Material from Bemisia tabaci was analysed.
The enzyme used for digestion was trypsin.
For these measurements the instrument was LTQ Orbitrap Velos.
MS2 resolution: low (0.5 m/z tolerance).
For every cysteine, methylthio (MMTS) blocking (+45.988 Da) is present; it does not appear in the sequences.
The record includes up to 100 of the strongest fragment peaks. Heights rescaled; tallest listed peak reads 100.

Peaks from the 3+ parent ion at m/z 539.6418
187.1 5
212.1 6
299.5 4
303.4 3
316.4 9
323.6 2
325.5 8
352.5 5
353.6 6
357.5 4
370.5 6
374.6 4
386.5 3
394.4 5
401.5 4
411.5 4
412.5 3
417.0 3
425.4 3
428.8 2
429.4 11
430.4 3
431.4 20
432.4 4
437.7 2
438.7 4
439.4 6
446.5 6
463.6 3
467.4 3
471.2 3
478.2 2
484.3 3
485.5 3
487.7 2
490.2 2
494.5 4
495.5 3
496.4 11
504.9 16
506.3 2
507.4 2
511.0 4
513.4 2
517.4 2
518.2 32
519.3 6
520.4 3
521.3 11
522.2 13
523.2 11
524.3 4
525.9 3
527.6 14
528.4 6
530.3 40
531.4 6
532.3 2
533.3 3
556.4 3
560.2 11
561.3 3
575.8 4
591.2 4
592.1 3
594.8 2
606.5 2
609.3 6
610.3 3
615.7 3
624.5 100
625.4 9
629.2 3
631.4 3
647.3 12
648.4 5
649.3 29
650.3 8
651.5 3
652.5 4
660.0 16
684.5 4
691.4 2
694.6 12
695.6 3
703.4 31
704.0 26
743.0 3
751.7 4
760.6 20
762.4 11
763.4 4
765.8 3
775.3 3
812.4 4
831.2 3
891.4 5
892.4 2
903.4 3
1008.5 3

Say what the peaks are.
{"556.4": "y5", "684.5": "y6 +Q", "812.4": "y7 +Q", "1008.5": "y9 +PV", "504.9": "y9 2+", "624.5": "y12 2+ +PAA", "660.0": "y13 2+ +A", "703.4": "y14 2+ +S", "760.6": "y15 2+ +N", "212.1": "b2 +PN", "609.3": "b7", "694.6": "y14-H2O 2+", "521.3": "b6-NH3", "522.2": "b11-H2O 2+"}

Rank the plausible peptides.
PNSAPAAPVQQAKPLK (prob. 0.99)

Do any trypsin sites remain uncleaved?
None.

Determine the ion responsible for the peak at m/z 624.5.
Ion: y12 2+. m/z: 624.5. Corresponds to the last 12 residues (PAAPVQQAKPLK), charge 2+.

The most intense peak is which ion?
The m/z 624.5 peak is y12 2+, meaning the last 12 residues (PAAPVQQAKPLK), charge 2+.